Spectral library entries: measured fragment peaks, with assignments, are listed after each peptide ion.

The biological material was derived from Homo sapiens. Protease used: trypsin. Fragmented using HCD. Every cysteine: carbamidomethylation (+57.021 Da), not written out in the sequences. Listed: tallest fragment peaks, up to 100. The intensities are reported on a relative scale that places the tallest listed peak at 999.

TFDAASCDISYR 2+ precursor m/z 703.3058
#1 [101.071,158]
#2 [102.055,52]
#3 [110.071,94]
#4 [112.088,25] <immonium R-17>
#5 [115.087,34] <internal-AA-28>
#6 [120.081,308] <immonium F>
#7 [126.055,42]
#8 [129.102,251]
#9 [130.086,44]
#10 [131.081,71] <internal-AS-28>
#11 [136.075,172] <immonium Y>
#12 [141.066,28] <internal-AS-18>
#13 [141.102,51]
#14 [143.082,35] <internal-AA>
#15 [143.118,34]
#16 [147.113,88]
#17 [155.082,28]
#18 [158.094,34] <y1-17>
#19 [159.077,52] <internal-AS>
#20 [169.096,52]
#21 [171.076,24]
#22 [171.112,39]
#23 [175.119,251] <y1>
#24 [176.107,57]
#25 [177.102,43]
#26 [181.096,57]
#27 [186.076,30]
#28 [186.124,25]
#29 [187.071,92] <internal-DA>
#30 [199.107,54]
#31 [201.123,42] <internal-IS>
#32 [204.087,28]
#33 [209.091,44]
#34 [219.149,23]
#35 [221.128,999] <a2>
#36 [223.108,26]
#37 [226.119,31]
#38 [227.102,82]
#39 [235.108,31] <internal-FD-28>
#40 [249.122,203] <b2>
#41 [256.129,25]
#42 [258.109,30] <internal-DAA>
#43 [260.197,50]
#44 [263.101,91] <internal-FD>
#45 [274.093,36]
#46 [276.170,43]
#47 [288.202,264]
#48 [297.157,33]
#49 [326.170,25]
#50 [334.139,50] <internal-FDA>
#51 [337.150,57]
#52 [338.183,29] <y2>
#53 [341.145,29]
#54 [345.224,93]
#55 [346.138,42] <b3-18>
#56 [363.096,41] <internal-SCD>
#57 [364.149,299] <b3>
#58 [389.253,34]
#59 [417.174,27] <b4-18>
#60 [425.213,112] <y3>
#61 [435.186,56] <b4>
#62 [461.203,25]
#63 [513.764,75]
#64 [538.297,160] <y4>
#65 [542.308,47]
#66 [547.307,37]
#67 [599.856,45]
#68 [624.219,37]
#69 [646.349,27]
#70 [653.326,68] <y5>
#71 [662.327,27]
#72 [663.332,34]
#73 [668.681,39]
#74 [669.011,43]
#75 [669.352,24]
#76 [670.350,43]
#77 [725.386,37]
#78 [725.881,45]
#79 [739.326,34]
#80 [813.352,132] <y6>
#81 [837.419,25]
#82 [900.386,422] <y7>
#83 [929.459,27]
#84 [951.298,44]
#85 [971.424,326] <y8>
#86 [1014.465,38]
#87 [1015.471,80]
#88 [1026.522,89]
#89 [1042.459,240] <y9>
#90 [1052.505,29]
#91 [1053.513,32]
#92 [1067.040,25]
#93 [1107.568,26]
#94 [1139.468,26] <y10-18>
#95 [1140.466,35] <y10-17>
#96 [1150.369,39]
#97 [1157.487,484] <y10>
#98 [1247.434,37]
#99 [1449.738,23]
#100 [1450.746,29]
P(correct): 99%